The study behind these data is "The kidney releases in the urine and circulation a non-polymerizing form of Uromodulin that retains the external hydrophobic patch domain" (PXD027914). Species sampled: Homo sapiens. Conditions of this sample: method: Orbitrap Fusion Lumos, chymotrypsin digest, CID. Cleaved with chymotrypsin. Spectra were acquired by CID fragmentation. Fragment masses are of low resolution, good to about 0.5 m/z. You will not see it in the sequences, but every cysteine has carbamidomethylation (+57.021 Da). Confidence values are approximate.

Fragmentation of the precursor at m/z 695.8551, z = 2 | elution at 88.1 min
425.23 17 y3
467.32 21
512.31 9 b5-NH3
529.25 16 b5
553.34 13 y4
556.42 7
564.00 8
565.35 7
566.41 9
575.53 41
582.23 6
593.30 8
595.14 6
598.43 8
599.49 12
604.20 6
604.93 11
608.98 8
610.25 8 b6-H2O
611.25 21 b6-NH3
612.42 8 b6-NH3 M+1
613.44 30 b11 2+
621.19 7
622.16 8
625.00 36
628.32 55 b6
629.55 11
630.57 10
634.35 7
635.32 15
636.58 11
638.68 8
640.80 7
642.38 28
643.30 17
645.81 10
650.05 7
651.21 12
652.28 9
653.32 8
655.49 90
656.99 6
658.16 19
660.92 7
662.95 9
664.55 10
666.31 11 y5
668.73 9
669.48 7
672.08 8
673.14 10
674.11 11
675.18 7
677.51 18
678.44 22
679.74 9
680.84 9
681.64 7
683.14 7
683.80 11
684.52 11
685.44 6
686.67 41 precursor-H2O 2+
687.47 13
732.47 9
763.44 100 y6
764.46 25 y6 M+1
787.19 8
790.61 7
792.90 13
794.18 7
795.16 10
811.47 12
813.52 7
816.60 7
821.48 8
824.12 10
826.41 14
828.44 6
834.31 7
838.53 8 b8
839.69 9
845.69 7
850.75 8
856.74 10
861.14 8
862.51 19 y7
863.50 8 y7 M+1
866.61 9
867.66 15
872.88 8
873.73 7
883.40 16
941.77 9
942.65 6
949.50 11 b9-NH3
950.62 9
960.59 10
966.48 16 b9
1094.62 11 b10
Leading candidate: VDANEVPIQKMF 99%
Mods: none
Chemical formula: C62H99N15O19S
Theoretical neutral mass: 1389.6962 Da
Share of listed intensity explained: 31%
Bond coverage: 7 of 11
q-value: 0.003
Order not fixed by the main ion series: V1-E5